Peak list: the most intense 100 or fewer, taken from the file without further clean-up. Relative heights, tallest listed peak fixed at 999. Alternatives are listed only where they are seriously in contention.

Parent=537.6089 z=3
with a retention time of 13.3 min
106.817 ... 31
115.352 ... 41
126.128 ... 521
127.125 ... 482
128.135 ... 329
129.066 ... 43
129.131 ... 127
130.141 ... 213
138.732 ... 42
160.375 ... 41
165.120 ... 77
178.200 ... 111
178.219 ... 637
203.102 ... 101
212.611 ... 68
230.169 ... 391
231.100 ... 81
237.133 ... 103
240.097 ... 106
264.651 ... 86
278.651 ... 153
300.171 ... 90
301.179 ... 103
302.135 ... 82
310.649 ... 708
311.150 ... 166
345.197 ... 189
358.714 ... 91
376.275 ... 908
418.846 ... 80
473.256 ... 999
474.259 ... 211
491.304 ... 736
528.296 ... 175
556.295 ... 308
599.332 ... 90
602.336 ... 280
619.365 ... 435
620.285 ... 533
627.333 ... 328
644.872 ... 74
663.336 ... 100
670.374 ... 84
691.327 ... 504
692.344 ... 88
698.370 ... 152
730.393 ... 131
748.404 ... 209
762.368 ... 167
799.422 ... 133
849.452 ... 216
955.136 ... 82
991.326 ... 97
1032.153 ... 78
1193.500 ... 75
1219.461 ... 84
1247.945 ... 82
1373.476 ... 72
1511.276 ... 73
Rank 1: [TMT6plex]-DQM[Oxidation]AATEQDK[TMT6plex], 99%
Molecular formula: C60[13C]8H113N15[15N]2O25S
Monoisotopic mass: 1609.8023 Da
Mass error: +1.6 ppm
Share of listed intensity explained: 69%
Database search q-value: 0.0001
Observed mass: 1609.805 Da
Order not shown by the fragments: none
Marked peaks: reporter = 126.128 | reporter = 127.125 | reporter = 128.135 | reporter = 129.131 | reporter = 130.141 | int TE-CO = 203.102 | cleaved tag = 230.169 | int TE = 231.100 | y3-H2O²⁺ = 301.179 | int ATE = 302.135 | b1 = 345.197 | y1 = 376.275 | b2 = 473.256 | b2 isotope = 474.259 | y2 = 491.304 | b3-CH4SO = 556.295 | y3-NH3 = 602.336 | y3 = 619.365 | b3 = 620.285 | b4-CH4SO = 627.333 | a4 = 663.336 | b4 = 691.327 | b5-CH4SO = 698.370 | y4-H2O = 730.393 | y4 = 748.404 | b5 = 762.368 | y5 = 849.452

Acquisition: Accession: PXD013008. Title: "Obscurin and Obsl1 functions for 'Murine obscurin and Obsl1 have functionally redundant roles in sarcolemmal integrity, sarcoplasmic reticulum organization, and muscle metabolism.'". The specimen is from Mus musculus. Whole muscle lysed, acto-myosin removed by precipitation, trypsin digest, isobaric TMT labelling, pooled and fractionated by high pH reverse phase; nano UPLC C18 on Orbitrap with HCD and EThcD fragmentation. Recorded for this sample: run type: fraction series; material: tibialis anterior muscle. Proteolysis was carried out with trypsin. The fragmentation method was HCD, and the measurements were made on LTQ Orbitrap Elite.